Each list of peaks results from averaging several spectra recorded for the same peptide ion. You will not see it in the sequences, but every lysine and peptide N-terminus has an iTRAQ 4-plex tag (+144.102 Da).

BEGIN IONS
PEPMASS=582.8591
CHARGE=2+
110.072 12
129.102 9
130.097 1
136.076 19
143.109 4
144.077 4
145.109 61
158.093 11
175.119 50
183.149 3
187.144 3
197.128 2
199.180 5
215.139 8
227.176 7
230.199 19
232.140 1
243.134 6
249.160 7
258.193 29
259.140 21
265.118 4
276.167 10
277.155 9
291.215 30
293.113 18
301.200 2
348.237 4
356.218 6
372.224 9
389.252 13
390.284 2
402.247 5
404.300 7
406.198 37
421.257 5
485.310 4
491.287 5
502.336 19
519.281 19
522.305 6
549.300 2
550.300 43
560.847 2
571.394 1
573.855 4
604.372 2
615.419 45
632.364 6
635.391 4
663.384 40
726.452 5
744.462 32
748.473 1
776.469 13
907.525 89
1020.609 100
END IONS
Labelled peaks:
* 175.119 = y1 +R
* 276.167 = y2 +T
* 389.252 = y3 +I
* 502.336 = y4 +I
* 615.419 = y5 +L
* 744.462 = y6 +E
* 907.525 = y7 +Y
* 258.193 = b1 +L
* 421.257 = b2 +Y
* 550.300 = b3 +E
* 663.384 = b4 +L
* 776.469 = b5 +I
* 158.093 = y1-NH3
* 259.140 = y2-NH3
* 372.224 = y3-NH3
* 485.310 = y4-NH3
* 726.452 = y6-H2O
* 230.199 = a1
* 522.305 = a3
* 635.391 = a4
* 748.473 = a5
* 573.855 = prec-H2O 2+
* 187.144 = int. IT-CO
* 197.128 = int. IT-H2O
* 199.180 = int. LI-CO
* 215.139 = int. IT
* 227.176 = int. LI
* 243.134 = int. EL
* 265.118 = int. YE-CO
* 293.113 = int. YE
* 356.218 = int. ELI
* 406.198 = int. YEL
* 519.281 = int. YELI
* 136.076 = imm(Y)
* 145.109 = intact tag
Top candidate: LYELIITR
Est. probability: 99%
PTMs: only the fixed ones | Calculated monoisotopic mass: 1163.7036 Da | Bonds covered: 7 of 7

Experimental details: The sample under study is from Plasmodium falciparum. Fragmentation mode: HCD.